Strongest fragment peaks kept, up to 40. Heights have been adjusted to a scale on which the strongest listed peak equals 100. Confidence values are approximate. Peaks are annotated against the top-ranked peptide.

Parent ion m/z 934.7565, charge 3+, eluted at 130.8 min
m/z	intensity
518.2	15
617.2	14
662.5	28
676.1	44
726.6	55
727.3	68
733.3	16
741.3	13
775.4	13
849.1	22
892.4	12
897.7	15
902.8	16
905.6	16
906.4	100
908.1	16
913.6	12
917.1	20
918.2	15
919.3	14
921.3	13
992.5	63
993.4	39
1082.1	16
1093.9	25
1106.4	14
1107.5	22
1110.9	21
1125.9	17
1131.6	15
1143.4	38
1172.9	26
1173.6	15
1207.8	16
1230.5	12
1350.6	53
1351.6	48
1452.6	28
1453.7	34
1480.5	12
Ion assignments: {"518.2": "y_4", "617.2": "y_5", "662.5": "b_9^2+", "676.1": "y_11^2+", "726.6": "b_10^2+", "775.4": "b_11^2+ or a_5", "849.1": "b_12^2+", "906.4": "b_13^2+", "992.5": "y_8", "993.4": "y_8 isotope", "1093.9": "b_16^2+", "1106.4": "y_9", "1143.4": "b_17^2+", "1207.8": "b_18^2+", "1350.6": "y_11", "1351.6": "y_11 isotope", "1452.6": "b_10"}
First choice: [TMT6plex]-AHFFADM[Oxidation]EEEPFNPDYVEVDR
Confidence in the match: very likely
Calculated mass: 2801.2482 Da | Share of listed intensity explained: 59% | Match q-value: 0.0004 | From protein: Chromodomain-helicase-DNA-binding protein 9 (CHD9, Q3L8U1) | Protein positions: 757-777 | Species: Homo sapiens | Precursor neutral mass: 2801.248 Da

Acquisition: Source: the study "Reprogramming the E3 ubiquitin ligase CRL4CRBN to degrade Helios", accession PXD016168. The sample material stems from Homo sapiens. Conditions of this sample: run type: fraction series; strain: Jurkat; material: cells; health: T-cell acute lymphoblastic leukemia cell line; time: 4 hours; tmt channels: vehicle (DMSO) x3, ALV1 1 µM, ALV2 1 µM; fraction: 1. Digestion was done with trypsin. Recorded with CID fragmentation (instrument: Orbitrap Fusion Lumos). Expect fragment mass errors of up to 0.5 m/z.